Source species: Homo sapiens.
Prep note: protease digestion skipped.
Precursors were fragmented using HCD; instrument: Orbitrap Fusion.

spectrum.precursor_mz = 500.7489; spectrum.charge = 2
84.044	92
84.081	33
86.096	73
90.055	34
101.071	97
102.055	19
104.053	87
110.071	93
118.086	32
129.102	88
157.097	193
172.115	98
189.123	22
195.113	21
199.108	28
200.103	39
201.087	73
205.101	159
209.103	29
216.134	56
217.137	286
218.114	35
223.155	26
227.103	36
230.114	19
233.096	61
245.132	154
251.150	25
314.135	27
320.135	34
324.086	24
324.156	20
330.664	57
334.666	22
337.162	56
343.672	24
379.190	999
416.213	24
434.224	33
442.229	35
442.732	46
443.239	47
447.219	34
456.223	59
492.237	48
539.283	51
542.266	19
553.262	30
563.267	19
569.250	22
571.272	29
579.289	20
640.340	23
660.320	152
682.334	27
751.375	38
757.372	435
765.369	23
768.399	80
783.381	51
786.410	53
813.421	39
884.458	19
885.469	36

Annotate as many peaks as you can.
mz,ion
205.10,a2
101.07,imm Q
110.07,imm H
84.04,imm Q-NH3
104.05,imm M
768.40,y7
86.10,imm L/I
201.09,y2-NH3
233.10,b2
456.22,b8++
337.16,internal-QAH
783.38,b7
492.24,prec-NH3++
200.10,y2-H2O
751.38,y7-NH3
218.11,y2
447.22,b8-H2O++
90.06,y1
682.33,b6
765.37,b7-H2O
640.34,y6
569.25,b5

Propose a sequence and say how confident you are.
* TMQAHITQA [99%]

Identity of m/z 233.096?
That's b2 at m/z 233.096, in other words the first 2 residues (TM), charge 1+.

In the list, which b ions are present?
b2, b5, b6, b7 and b8.

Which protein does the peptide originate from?
Ubiquitin carboxyl-terminal hydrolase 42 (USP42, Q9H9J4), residues 158 to 166.